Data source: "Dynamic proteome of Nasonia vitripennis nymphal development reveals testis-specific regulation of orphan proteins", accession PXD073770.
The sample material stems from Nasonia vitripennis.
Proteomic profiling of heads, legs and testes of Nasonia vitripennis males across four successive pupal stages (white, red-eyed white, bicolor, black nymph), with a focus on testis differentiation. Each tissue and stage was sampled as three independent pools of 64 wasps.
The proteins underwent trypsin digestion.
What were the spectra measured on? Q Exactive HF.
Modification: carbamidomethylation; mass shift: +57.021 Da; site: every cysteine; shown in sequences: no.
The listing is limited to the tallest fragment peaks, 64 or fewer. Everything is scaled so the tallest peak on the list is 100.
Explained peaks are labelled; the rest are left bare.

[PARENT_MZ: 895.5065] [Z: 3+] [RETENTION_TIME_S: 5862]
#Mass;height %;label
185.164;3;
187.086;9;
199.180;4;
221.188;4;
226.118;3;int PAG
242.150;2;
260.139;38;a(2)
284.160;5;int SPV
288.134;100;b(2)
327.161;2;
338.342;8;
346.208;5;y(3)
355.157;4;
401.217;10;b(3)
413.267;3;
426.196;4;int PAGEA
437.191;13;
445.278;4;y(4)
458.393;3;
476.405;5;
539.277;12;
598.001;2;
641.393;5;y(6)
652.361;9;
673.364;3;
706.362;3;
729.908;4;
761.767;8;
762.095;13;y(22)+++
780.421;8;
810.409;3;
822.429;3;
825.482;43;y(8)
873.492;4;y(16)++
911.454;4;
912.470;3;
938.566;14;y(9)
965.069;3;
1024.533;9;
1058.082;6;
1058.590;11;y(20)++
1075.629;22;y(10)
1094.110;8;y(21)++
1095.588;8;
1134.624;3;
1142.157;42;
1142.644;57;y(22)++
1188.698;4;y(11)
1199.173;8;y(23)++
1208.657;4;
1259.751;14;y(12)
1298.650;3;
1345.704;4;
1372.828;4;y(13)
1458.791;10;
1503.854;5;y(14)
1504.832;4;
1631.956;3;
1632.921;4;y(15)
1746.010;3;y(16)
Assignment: TWLPAGEALLQ(deam)MIAIHLPSPVVAQK
Confidence in the match: probable, 95%
Modified residues: deamidation on Q11 | Calculated mass: 2683.4771 Da | Precursor mass error: +7.6 ppm | Explained intensity: 63% | Bonds covered: 16 of 24 | Protein match: Tr-type G domain-containing protein (A0A7M7G7I0) | Residues the ladder does not order: T1-W2, G6-L9, P18-S19, P20-V21, A23-K25